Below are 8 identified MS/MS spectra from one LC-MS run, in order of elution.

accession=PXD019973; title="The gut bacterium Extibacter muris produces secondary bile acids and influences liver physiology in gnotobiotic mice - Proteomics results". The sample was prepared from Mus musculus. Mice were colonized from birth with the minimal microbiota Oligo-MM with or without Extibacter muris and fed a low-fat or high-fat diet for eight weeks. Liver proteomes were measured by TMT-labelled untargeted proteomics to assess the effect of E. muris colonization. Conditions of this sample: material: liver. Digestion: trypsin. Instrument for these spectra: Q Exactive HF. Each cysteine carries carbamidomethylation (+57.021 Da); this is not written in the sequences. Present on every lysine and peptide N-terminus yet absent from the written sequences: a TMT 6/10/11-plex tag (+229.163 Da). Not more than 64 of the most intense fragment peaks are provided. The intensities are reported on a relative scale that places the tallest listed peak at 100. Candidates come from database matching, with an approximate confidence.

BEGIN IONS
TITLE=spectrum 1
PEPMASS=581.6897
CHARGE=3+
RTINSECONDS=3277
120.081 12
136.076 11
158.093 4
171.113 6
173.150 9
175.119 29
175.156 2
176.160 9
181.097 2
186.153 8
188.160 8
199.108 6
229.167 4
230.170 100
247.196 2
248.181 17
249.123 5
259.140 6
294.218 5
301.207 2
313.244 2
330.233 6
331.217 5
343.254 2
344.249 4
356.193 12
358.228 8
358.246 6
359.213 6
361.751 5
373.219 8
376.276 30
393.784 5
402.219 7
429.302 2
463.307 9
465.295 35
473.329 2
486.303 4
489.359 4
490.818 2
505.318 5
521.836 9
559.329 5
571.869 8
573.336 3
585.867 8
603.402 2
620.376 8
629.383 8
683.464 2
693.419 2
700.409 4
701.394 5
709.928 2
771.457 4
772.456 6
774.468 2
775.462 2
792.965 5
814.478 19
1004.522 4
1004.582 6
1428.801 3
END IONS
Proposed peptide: QKVDLQSLPTR (prob. 0.99)
Formula: C71[13C]8H137N19[15N]2O22
Precursor neutral mass: 1742.047 Da
Interpreted peaks: 175.119 y(1) | 373.219 y(3) | 486.303 y(4) | 573.336 y(5) | 701.394 y(6) | 814.478 y(7) | 693.419 y(10) 2+ | 358.228 b(1) | 358.246 b(2) 2+ | 465.295 b(4) 2+ | 521.836 b(5) 2+ | 585.867 b(6) 2+ | 629.383 b(7) 2+ | 158.093 y(1)-NH3 | 259.140 y(2)-NH3 | 356.193 y(3)-NH3 | 620.376 b(7)-H2O 2+ | 330.233 a(1) | 230.170 cleaved tag

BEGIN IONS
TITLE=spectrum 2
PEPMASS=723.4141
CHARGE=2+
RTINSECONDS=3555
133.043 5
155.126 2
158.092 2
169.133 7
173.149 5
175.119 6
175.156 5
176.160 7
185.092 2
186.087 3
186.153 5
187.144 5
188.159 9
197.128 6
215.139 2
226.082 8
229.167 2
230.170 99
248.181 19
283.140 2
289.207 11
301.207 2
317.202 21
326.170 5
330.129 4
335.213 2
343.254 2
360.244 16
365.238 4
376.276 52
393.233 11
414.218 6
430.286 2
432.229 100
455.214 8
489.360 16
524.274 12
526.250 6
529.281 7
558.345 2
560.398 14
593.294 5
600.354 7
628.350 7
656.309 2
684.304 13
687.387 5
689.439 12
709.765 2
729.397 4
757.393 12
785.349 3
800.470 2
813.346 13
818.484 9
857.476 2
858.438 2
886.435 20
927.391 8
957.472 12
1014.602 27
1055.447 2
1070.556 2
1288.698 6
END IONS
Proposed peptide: SDPVEEAIK (prob. 0.99)
Formula: C58[13C]8H110N12[15N]2O21
Precursor neutral mass: 1444.814 Da
Interpreted peaks: 376.276 y(1) | 489.360 y(2) | 560.398 y(3) | 689.439 y(4) | 818.484 y(5) | 1014.602 y(7) | 317.202 b(1) | 432.229 b(2) | 529.281 b(3) | 628.350 b(4) | 757.393 b(5) | 886.435 b(6) | 957.472 b(7) | 1070.556 b(8) | 800.470 y(5)-H2O | 414.218 b(2)-H2O | 289.207 a(1) | 600.354 a(4) | 729.397 a(5) | 858.438 a(6) | 169.133 internal PV-CO | 197.128 internal PV | 326.170 internal PVE | 330.129 internal EEA | 455.214 internal PVEE | 526.250 internal PVEEA | 230.170 cleaved tag

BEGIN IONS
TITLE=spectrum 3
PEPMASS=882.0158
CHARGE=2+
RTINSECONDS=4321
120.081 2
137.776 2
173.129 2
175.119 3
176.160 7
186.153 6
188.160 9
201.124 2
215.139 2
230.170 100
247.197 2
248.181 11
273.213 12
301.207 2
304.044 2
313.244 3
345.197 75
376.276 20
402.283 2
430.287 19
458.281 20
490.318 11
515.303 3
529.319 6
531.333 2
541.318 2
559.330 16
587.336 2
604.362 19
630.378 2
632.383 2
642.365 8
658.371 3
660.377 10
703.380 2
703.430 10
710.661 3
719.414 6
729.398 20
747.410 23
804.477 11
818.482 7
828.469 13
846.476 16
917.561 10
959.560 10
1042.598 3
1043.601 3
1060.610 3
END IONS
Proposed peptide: DITTSVLTVNNK (prob. 0.99)
Formula: C71[13C]8H137N17[15N]2O25
Precursor neutral mass: 1762.017 Da
Interpreted peaks: 376.276 y(1) | 490.318 y(2) | 604.362 y(3) | 703.430 y(4) | 804.477 y(5) | 917.561 y(6) | 345.197 b(1) | 458.281 b(2) | 559.330 b(3) | 660.377 b(4) | 747.410 b(5) | 846.476 b(6) | 959.560 b(7) | 1060.610 b(8) | 587.336 y(3)-NH3 | 541.318 b(3)-H2O | 642.365 b(4)-H2O | 729.398 b(5)-H2O | 828.469 b(6)-H2O | 1042.598 b(8)-H2O | 430.287 a(2) | 531.333 a(3) | 632.383 a(4) | 719.414 a(5) | 818.482 a(6) | 173.129 internal TV-CO | 201.124 internal TV | 215.139 internal IT | 230.170 cleaved tag | 1043.601 b(8)-H2O isotope

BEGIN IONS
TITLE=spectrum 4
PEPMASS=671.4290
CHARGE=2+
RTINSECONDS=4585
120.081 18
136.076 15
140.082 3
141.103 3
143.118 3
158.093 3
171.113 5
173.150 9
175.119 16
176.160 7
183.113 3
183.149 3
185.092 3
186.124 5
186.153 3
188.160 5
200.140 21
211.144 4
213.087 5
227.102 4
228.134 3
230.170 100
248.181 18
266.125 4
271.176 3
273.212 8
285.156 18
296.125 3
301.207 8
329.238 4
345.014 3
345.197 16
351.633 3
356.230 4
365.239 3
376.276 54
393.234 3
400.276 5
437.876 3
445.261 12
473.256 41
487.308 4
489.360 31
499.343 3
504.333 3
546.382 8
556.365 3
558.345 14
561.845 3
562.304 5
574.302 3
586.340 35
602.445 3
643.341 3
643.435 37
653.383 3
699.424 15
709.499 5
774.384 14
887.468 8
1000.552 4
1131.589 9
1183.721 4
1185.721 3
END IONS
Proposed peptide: DQLIPGLK (prob. 0.99)
Formula: C56[13C]8H110N12[15N]2O16
Precursor neutral mass: 1340.843 Da
Interpreted peaks: 376.276 y(1) | 489.360 y(2) | 546.382 y(3) | 643.435 y(4) | 345.197 b(1) | 473.256 b(2) | 586.340 b(3) | 699.424 b(4) | 445.261 a(2) | 558.345 a(3) | 230.170 cleaved tag

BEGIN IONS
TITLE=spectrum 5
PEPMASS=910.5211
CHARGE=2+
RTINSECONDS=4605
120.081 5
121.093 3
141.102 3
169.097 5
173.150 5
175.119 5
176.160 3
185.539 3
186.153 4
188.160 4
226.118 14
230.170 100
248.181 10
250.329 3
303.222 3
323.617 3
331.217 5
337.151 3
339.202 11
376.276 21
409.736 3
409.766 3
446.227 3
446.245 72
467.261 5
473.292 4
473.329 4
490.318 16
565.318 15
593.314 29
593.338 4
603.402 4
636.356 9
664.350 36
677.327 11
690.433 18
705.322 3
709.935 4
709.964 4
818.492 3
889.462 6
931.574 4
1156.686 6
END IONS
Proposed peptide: TDFAPQLQSLNK (prob. 0.99)
Formula: C76[13C]8H136N18[15N]2O24
Precursor neutral mass: 1819.028 Da
Interpreted peaks: 376.276 y(1) | 490.318 y(2) | 603.402 y(3) | 690.433 y(4) | 818.492 y(5) | 931.574 y(6) | 1156.686 y(8) | 331.217 b(1) | 446.245 b(2) | 593.314 b(3) | 664.350 b(4) | 889.462 b(6) | 473.292 y(2)-NH3 | 303.222 a(1) | 565.318 a(3) | 636.356 a(4) | 141.102 internal AP-CO | 169.097 internal AP | 226.118 internal PQ | 339.202 internal PQL | 467.261 internal PQLQ | 120.081 immonium F | 230.170 cleaved tag

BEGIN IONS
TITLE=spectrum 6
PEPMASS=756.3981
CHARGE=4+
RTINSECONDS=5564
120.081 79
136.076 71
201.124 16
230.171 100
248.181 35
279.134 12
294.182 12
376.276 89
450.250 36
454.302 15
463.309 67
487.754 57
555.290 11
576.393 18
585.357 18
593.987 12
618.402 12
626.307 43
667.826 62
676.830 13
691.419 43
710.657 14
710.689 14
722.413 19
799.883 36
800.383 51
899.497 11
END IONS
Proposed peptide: NLQHHDYNTYTFLDLNLDLSK (prob. 0.90)
Formula: C131[13C]8H210N32[15N]2O41
Precursor neutral mass: 3021.563 Da
Interpreted peaks: 376.276 y(1) | 463.309 y(2) | 576.393 y(3) | 691.419 y(4) | 585.357 b(3) | 722.413 b(4) | 487.754 b(6) 2+ | 626.307 b(8) 2+ | 676.830 b(9) 2+ | 667.826 b(9)-H2O 2+ | 799.883 b(11)-H2O 2+ | 201.124 internal LS | 120.081 immonium F | 136.076 immonium Y | 230.171 cleaved tag | 800.383 b(11)-H2O 2+ isotope

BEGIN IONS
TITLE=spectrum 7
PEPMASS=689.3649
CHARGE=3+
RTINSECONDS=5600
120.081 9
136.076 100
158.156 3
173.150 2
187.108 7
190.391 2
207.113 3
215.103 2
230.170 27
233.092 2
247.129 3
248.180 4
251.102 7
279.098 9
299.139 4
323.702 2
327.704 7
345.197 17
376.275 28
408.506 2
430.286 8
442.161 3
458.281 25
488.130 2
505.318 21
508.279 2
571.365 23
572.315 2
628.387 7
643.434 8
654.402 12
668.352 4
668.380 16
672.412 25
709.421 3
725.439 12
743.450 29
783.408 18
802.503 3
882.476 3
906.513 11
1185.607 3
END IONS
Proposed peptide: DLLTAYYDVDYEK (prob. 0.99)
Formula: C90[13C]8H146N16[15N]2O30
Precursor neutral mass: 2065.073 Da
Interpreted peaks: 376.275 y(1) | 505.318 y(2) | 668.380 y(3) | 783.408 y(4) | 882.476 y(5) | 345.197 b(1) | 458.281 b(2) | 571.365 b(3) | 672.412 b(4) | 743.450 b(5) | 906.513 b(6) | 654.402 b(4)-H2O | 725.439 b(5)-H2O | 430.286 a(2) | 187.108 internal DV-CO | 215.103 internal DV | 251.102 internal YD-CO | 279.098 internal YD | 442.161 internal YYD | 136.076 immonium Y | 230.170 cleaved tag

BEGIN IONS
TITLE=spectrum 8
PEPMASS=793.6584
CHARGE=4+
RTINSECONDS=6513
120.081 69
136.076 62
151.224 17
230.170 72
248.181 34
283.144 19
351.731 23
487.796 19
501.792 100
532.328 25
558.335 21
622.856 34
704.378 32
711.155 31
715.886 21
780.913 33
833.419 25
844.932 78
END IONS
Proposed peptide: KDYHIEEGEEVFYQLEGDMILR (prob. 0.90)
Formula: C137[13C]8H221N31[15N]2O44S
Precursor neutral mass: 3170.604 Da
Interpreted peaks: 532.328 y(4) | 704.378 y(6) | 833.419 y(7) | 351.731 b(2) 2+ | 501.792 b(4) 2+ | 558.335 b(5) 2+ | 622.856 b(6) 2+ | 715.886 b(8) 2+ | 844.932 b(10) 2+ | 120.081 immonium F | 136.076 immonium Y | 230.170 cleaved tag